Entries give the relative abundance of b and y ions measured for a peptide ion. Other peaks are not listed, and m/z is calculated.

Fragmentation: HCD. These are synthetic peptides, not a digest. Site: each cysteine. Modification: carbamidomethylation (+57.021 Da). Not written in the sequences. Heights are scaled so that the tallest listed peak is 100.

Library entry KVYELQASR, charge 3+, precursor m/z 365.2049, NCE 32
333.19 [100][y3] 175.12 [82][y1] 262.15 [43][y2] 461.25 [41][y4] 520.28 [24][b4] 391.23 [18][b3] 633.36 [7][b5] 228.17 [6][b2]
574.33 [4][y5] 167.10 [3][y3²⁺]

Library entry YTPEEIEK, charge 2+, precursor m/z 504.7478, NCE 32
744.38 [100][y6] 372.69 [74][y6²⁺] 265.12 [21][b2] 647.32 [13][y5] 518.28 [12][y4] 389.24 [7][y3] 147.11 [6][y1] 845.43 [5][y7]
276.16 [5][y2] 423.22 [3][y7²⁺]

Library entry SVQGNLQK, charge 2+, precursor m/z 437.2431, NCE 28
687.38 [100][y6] 559.32 [64][y5] 187.11 [42][b2] 147.11 [37][y1] 275.17 [18][y2] 344.19 [12][y6²⁺] 502.30 [8][y4] 388.26 [6][y3]
315.17 [6][b3] 393.73 [4][y7²⁺] 786.45 [2][y7]

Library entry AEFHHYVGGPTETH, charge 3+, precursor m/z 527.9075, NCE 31
156.08 [100][y1] 698.31 [74][y7] 257.12 [66][y2] 292.64 [55][y5²⁺] 622.27 [50][b5] 201.09 [42][b2] 393.17 [41][b6²⁺] 785.34 [29][b6]
584.27 [25][y5] 487.21 [22][y4] 549.25 [18][y10²⁺] 386.17 [16][y3] 641.29 [16][y6] 797.38 [15][y8] 485.21 [14][b4] 691.32 [11][y12²⁺]
442.71 [11][b7²⁺] 617.78 [10][y11²⁺] 960.44 [10][y9] 499.73 [10][b9²⁺] 321.15 [8][y6²⁺] 998.45 [7][b9] 471.22 [7][b8²⁺] 311.64 [7][b5²⁺]
884.40 [6][b7] 755.84 [4][y13²⁺] 941.43 [3][b8] 663.30 [3][b12²⁺] 598.78 [3][b11²⁺] 548.25 [2][b10²⁺] 399.19 [2][y8²⁺] 348.16 [1][b3]
349.66 [1][y7²⁺] 480.72 [1][y9²⁺]

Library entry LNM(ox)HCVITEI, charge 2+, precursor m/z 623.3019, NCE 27
884.41 [100][b7] 771.33 [70][b6] 985.46 [33][b8] 362.19 [31][y3] 1114.50 [27][b9] 132.10 [23][y1] 557.75 [22][b9²⁺] 493.23 [21][b8²⁺]
386.17 [19][b6²⁺] 261.14 [18][y2] 672.26 [13][b5] 442.71 [8][b7²⁺] 512.23 [6][b4]

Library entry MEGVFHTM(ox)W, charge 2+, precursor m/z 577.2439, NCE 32
893.40 [100][y7] 205.10 [80][y1] 261.09 [71][b2] 318.11 [39][b3] 737.31 [38][y5] 1022.44 [38][y8] 590.24 [37][y4] 453.18 [13][y3]
352.13 [9][y2] 701.31 [9][b6] 802.36 [6][b7]

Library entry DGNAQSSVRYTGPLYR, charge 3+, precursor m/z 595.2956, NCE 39
649.85 [100][y11²⁺] 749.39 [61][y13²⁺] 713.88 [58][y12²⁺] 175.12 [51][y1] 606.33 [36][y10²⁺] 287.10 [35][b3] 605.34 [33][y5] 869.45 [31][y7]
173.06 [26][b2] 706.39 [26][y6] 358.14 [20][b4] 548.32 [15][y4] 562.81 [13][y9²⁺] 806.42 [12][y14²⁺] 513.28 [12][y8²⁺] 338.18 [10][y2]
451.27 [5][y3] 274.66 [4][y4²⁺] 834.93 [2][y15²⁺]

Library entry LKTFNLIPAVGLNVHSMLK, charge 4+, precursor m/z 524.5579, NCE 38
147.11 [100][y1] 717.43 [89][b6] 998.55 [74][y9] 615.33 [73][y5] 260.20 [48][y2] 478.27 [40][y4] 633.36 [38][y12²⁺] 604.35 [37][b5]
1097.61 [35][y10] 242.19 [30][b2] 549.31 [29][y10²⁺] 499.78 [26][y9²⁺] 828.44 [25][y7] 1168.65 [12][y11] 714.40 [12][y6] 471.27 [8][y8²⁺]
391.24 [7][y3]